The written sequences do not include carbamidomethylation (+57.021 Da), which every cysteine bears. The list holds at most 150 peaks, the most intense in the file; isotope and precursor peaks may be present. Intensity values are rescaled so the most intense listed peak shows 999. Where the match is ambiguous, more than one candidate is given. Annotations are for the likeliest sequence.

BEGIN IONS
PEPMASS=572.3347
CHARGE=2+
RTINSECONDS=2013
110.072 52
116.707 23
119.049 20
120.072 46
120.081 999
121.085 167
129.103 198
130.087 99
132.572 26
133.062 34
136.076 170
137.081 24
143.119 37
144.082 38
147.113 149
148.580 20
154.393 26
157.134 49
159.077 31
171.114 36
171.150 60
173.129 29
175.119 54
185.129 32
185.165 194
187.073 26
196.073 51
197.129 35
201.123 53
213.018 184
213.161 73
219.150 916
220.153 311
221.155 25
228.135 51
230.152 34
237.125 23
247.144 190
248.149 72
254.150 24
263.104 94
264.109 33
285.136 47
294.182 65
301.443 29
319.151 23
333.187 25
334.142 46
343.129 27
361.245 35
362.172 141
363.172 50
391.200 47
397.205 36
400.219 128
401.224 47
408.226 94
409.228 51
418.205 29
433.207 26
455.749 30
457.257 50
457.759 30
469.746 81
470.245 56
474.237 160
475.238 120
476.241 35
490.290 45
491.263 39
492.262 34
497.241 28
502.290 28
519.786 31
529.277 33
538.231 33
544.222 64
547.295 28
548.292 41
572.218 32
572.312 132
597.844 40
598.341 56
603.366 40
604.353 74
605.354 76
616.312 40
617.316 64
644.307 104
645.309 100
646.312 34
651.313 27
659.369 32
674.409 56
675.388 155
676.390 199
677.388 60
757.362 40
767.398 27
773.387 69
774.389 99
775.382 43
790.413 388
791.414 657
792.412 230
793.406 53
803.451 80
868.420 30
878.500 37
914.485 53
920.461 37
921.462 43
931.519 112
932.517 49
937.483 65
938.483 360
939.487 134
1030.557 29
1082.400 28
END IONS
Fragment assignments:
* 129.103 = y1-H2O
* 130.087 = y1-NH3
* 147.113 = y1
* 185.165 = a2
* 213.161 = b2
* 361.245 = y3
* 457.257 = y8-H2O^2+
* 457.759 = y8-H2O^2+ isotope
* 490.290 = y4
* 603.366 = y5
* 674.409 = y6
* 803.451 = y7
* 914.485 = y8-NH3
* 931.519 = y8
* 932.517 = y8 isotope
Peptide candidates:
1. IVQEAIETIK (good, 90%)
Calculated mass: 1142.6547 Da
Mass error: +0.1 ppm
From protein: Leucyl-cystinyl aminopeptidase (lnpep, A0A2R8QBK0)
Position in protein: 1000-1009
Protein's organism: Danio rerio
Precursor neutral mass: 1142.655 Da

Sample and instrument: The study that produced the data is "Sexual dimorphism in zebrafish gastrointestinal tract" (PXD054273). Species sampled: Danio rerio. Sample conditions: material: gastrointestinal tract. Peptides were produced with trypsin as the protease. Recorded with HCD fragmentation (instrument: Q Exactive HF).